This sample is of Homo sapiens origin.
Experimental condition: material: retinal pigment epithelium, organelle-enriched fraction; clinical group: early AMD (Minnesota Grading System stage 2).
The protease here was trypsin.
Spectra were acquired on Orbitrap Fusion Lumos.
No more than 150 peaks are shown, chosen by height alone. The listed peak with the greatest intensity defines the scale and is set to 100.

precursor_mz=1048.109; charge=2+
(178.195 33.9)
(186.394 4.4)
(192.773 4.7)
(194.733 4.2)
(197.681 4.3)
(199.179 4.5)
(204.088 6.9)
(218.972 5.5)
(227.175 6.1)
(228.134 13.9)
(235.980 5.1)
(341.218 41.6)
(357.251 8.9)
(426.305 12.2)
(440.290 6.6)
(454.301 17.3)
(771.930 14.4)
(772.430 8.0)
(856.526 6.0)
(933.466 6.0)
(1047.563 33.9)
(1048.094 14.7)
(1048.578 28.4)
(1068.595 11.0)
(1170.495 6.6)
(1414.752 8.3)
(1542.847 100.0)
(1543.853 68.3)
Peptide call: LLNLVPTYIPDREITPLK (90%)
Modifications: none
Elemental formula: C98H163N23O27
Protein match: Unconventional myosin-VIIa (MYO7A, Q13402)
Protein positions: 1409-1426
Precursor neutral mass: 2094.203 Da
Order taken from the database: P6-I9, P10-D11, R12-T15, P16-K18
What each peak is: y(3) (357.251) | y(7) (856.526) | y(9) (1068.595) | y(13) (1542.847) | y(13)^2 (771.930) | b(2) (227.175) | b(3) (341.218) | b(4) (454.301) | y(4)-H2O (440.290) | a(2) (199.179) | a(4) (426.305) | LN internal (228.134) | y(13)^2 13C (772.430) | y(13) 13C (1543.853)